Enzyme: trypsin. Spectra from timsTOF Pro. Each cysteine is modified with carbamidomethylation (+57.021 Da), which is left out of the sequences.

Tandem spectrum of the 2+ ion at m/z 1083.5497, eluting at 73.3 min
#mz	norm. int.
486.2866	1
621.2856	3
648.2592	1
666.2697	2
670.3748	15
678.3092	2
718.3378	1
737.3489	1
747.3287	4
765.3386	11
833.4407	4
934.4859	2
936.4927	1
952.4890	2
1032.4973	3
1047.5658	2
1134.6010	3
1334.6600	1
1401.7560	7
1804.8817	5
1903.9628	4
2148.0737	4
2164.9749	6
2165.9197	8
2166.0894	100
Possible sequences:
- YVVSGDGSPGLSITYPSPLEK: very high
Mods: none
Calculated monoisotopic mass: 2165.0892 Da
Precursor error: -2.0 ppm
Intensity explained: 87%
Residues the ladder does not order: Y1-V2, S4-D6, P9-L11, P16-S17, P18-K21
Assignments: 486.2866 = y4, 621.2856 = b6, 670.3748 = y6, 678.3092 = b7, 737.3489 = a8, 747.3287 = b8-H2O, 765.3386 = b8, 833.4407 = y7, 934.4859 = y8, 952.4890 = y19 2+, 1032.4973 = b11, 1047.5658 = y9, 1134.6010 = y10, 1401.7560 = y13, 1804.8817 = y18, 1903.9628 = y19, 2166.0894 = parent